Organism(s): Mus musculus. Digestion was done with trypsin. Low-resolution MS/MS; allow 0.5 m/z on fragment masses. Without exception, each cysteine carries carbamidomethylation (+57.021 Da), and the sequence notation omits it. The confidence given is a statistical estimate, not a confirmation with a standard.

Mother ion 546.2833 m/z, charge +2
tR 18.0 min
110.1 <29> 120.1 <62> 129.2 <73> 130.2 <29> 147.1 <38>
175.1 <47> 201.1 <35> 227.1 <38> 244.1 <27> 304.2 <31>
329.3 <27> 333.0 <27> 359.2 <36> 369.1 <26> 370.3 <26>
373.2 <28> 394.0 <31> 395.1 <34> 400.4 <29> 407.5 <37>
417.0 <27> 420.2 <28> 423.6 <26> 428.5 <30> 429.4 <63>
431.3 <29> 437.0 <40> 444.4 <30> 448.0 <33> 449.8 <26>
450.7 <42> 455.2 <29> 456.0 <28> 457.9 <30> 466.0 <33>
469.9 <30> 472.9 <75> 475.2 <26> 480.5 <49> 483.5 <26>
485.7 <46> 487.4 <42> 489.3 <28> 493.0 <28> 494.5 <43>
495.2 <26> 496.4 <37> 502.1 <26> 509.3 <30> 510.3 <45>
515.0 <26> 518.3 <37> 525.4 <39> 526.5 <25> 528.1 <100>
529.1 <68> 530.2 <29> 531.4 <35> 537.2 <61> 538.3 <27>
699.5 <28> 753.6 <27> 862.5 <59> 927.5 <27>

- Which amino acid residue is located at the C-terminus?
  It is arginine (R).

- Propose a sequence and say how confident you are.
  1. FSSASSPRPR [99%]

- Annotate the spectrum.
  175.1 → y1
428.5 → y3
525.4 → y4
699.5 → y6
429.4 → y8^2+
472.9 → y9^2+
927.5 → y9-NH3
304.2 → b3-H2O
537.2 → p-H2O^2+